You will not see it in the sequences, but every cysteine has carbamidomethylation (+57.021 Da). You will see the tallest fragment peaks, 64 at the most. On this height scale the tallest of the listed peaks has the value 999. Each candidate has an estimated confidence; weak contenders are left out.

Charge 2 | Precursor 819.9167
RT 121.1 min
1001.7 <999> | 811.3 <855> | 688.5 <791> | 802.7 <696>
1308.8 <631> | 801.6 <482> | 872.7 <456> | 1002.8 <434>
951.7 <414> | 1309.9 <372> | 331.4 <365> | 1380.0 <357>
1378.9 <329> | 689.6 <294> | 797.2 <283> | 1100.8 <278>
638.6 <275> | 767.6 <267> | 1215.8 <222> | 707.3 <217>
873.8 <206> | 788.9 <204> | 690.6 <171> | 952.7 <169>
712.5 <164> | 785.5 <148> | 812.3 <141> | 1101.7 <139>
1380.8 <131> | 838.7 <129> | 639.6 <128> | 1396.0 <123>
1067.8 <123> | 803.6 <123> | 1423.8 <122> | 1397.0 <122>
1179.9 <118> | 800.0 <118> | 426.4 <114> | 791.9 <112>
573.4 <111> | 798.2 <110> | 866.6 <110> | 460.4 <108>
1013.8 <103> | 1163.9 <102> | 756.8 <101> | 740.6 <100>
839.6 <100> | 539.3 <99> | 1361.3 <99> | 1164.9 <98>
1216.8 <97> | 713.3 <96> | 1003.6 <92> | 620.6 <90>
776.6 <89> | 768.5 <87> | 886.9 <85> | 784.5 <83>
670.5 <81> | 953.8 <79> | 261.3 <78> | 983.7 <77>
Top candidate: LFYDVEALDLESPK
Reliability: very strong, 99%
Elemental formula: C76H115N15O25; Calculated monoisotopic mass: 1637.8189 Da; Precursor error: -0.0 ppm; Taxon: Homo sapiens; Observed mass: 1637.819 Da; Cleavage: one end was not made by the enzyme
Peak annotations: 1001.7 is y9, 811.3 is prec-H2O^2, 688.5 is y6, 1308.8 is b11, 801.6 is y7, 872.7 is y8, 1002.8 is y9 M+1, 951.7 is b8, 1309.9 is b11 M+1, 331.4 is y3, 1380.0 is y12 M+1, 1378.9 is y12, 689.6 is y6 M+1, 1100.8 is y10, 638.6 is b5, 767.6 is b6, 1215.8 is y11, 873.8 is y8 M+1, 952.7 is b8 M+1, 1101.7 is y10 M+1, 838.7 is b7, 639.6 is b5 M+1, 1179.9 is b10, 573.4 is y5, 460.4 is y4, 539.3 is b4, 1216.8 is y11 M+1, 620.6 is b5-H2O, 768.5 is b6 M+1, 670.5 is y6-H2O, 261.3 is b2, 983.7 is y9-H2O

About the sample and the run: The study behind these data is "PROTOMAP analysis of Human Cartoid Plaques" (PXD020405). In terms of species, the sample is from Homo sapiens. The study compares the proteome of ruptured (ulcerated) regions of human carotid atherosclerotic plaques with stable plaque tissue from the same specimens, using the PROTOMAP approach. Sample details: material: carotid atherosclerotic plaque tissue; clinical group: carotid atherosclerosis; method: SDS-PAGE in-gel tryptic digest, label-free LC-MS/MS; fraction: gel band 7. Proteolytic enzyme: trypsin. Fragmentation was done with CID. Fragment tolerance: 0.5 m/z.